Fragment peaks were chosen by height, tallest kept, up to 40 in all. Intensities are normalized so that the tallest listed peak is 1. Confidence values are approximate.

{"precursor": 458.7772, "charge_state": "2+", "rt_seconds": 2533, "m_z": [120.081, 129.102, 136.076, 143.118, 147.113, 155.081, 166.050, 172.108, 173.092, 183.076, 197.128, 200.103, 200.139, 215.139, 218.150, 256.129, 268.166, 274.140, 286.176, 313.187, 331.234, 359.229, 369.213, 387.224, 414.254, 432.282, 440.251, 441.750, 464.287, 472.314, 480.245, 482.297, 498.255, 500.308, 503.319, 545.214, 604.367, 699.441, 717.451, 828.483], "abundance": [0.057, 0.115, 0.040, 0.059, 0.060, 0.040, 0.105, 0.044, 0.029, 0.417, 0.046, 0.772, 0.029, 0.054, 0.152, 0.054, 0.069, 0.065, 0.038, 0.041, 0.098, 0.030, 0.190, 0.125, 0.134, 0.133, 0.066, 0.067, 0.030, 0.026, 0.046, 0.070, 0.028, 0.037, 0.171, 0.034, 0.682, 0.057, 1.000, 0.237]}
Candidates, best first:
#1 AQITATIAK	99%
Modifications: none
Formula: C40H73N11O13
Monoisotopic mass: 915.5389 Da
Matched intensity: 85%
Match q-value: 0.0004
Protein match: Mitogen-activated protein kinase kinase kinase kinase 3 (MAP4K3, Q8IVH8)
Location: 159-167
Taxon: Homo sapiens
Residues whose order the peaks leave open: A1-Q2
Fragment annotation: 147.113 = y1; 218.150 = y2; 331.234 = y3; 432.282 = y4; 503.319 = y5; 604.367 = y6; 717.451 = y7; 359.229 = y7^2+; 200.103 = b2; 313.187 = b3; 129.102 = y1-H2O; 200.139 = y2-H2O; 699.441 = y7-H2O; 828.483 = y8-NH3; 414.254 = y8-H2O^2+; 183.076 = b2-NH3; 172.108 = a2; 155.081 = internal-TA-H2O; 173.092 = internal-TA; 197.128 = internal-IT-H2O; 215.139 = internal-IT; 256.129 = internal-TAT-H2O; 268.166 = internal-ITA-H2O; 274.140 = internal-TAT; 286.176 = internal-ITA; 387.224 = internal-ITAT

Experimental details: The sample was prepared from Homo sapiens. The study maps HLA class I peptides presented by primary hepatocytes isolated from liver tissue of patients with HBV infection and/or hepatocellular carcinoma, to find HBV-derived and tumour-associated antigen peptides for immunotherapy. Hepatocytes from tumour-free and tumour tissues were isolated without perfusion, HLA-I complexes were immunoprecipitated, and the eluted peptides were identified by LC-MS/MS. Conditions of this sample: extract: HLA-I bound peptides (immunoprecipitation). The peptides under study were measured in the absence of a protease digestion step. Fragmentation was carried out by HCD, with Orbitrap Fusion Lumos as the instrument.